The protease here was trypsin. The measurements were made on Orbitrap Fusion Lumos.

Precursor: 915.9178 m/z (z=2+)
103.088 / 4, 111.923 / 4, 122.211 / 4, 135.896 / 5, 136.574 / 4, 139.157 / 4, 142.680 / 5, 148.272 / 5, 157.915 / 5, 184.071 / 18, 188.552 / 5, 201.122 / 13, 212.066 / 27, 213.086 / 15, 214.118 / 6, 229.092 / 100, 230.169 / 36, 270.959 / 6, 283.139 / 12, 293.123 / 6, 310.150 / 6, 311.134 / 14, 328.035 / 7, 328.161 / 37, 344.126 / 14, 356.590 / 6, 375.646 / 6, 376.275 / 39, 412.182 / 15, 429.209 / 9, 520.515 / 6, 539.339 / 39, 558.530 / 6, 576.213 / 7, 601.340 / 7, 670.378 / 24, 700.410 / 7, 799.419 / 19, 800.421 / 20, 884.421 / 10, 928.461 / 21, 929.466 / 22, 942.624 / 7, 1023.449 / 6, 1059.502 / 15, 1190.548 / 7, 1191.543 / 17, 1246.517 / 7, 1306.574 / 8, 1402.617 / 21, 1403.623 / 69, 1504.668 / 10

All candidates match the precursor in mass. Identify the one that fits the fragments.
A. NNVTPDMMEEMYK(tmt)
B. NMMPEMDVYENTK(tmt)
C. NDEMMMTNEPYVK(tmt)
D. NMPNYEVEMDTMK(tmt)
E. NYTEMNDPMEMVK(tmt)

A: NNVTPDMMEEMYK(tmt).

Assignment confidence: 0.99
Peak identities:
b2 229.092
y2 539.339
y1 376.275
b3 328.161
intact tag 230.169
b2-NH3 212.066
y3 670.378
y5 13C 929.466
y9 1402.617
y5 928.461
y4 799.419
internal PD 213.086
b4-NH3 412.182
y6 1059.502
b3-NH3 311.134
internal PDM 344.126
internal VT 201.122
b4 429.209
y7 1190.548
internal NV 214.118
b3-H2O 310.150